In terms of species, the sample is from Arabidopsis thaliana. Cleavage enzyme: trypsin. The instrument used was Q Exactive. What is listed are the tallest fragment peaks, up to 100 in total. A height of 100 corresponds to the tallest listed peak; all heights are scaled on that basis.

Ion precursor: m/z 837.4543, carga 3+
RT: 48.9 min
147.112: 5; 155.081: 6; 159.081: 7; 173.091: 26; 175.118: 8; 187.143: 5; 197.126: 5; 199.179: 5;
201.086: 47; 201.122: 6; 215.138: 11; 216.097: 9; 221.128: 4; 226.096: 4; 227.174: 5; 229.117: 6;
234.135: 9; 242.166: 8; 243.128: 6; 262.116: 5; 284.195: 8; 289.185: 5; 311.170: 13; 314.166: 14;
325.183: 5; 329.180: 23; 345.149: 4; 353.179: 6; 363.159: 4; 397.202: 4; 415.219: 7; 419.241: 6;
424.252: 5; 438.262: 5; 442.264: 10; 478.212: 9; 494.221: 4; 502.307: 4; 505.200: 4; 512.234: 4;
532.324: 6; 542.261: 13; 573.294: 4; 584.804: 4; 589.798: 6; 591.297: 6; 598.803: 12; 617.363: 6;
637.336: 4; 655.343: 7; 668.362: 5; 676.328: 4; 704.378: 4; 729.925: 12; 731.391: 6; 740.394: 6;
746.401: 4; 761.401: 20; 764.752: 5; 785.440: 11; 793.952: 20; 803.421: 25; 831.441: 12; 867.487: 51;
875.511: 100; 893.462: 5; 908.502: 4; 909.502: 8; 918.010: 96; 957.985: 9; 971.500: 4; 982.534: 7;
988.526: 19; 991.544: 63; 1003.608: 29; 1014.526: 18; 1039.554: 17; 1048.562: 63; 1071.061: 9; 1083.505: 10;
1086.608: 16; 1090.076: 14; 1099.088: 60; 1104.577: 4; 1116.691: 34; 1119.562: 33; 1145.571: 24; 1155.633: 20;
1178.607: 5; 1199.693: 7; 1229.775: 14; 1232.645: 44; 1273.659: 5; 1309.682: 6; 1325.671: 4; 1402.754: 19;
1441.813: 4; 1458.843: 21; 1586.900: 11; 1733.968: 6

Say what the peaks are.
173.09  a2
175.12  y1
187.14  internal-LT-CO
197.13  internal-LT-H2O
199.18  internal-IL-CO
201.09  b2
201.12  internal-DI-CO
215.14  internal-LT
216.10  internal-TN
227.17  internal-IL
229.12  internal-DI
262.12  internal-NF
311.17  internal-LTN-H2O
314.17  b3
329.18  internal-LTN
397.20  b4-H2O
415.22  b4
419.24  y3
438.26  y7++
502.31  y8++
505.20  internal-FQND
512.23  b5-NH3
532.32  y4
676.33  b6
729.93  y12++
785.44  y13-NH3++
793.95  y13++
831.44  p-H2O+++
867.49  y14++
875.51  y7
909.50  y15-NH3++
918.01  y15++
982.53  y16-H2O++
991.54  y16++
1003.61  y8
1039.55  y17-H2O++
1048.56  y17++
1090.08  y18-H2O++
1099.09  y18++
1116.69  y9
1155.63  y19++
1229.78  y10
1441.81  y12-NH3
1458.84  y12
1586.90  y13
1733.97  y14

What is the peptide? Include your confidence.
1) AELTNFTFQNDILKPFVIIMR, probability 99%

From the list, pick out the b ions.
b2, b3, b4 and b6.

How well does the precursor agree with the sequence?
The m/z calculates to 837.4540, so the error is +0.3 ppm.

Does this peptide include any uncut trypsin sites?
No site was missed.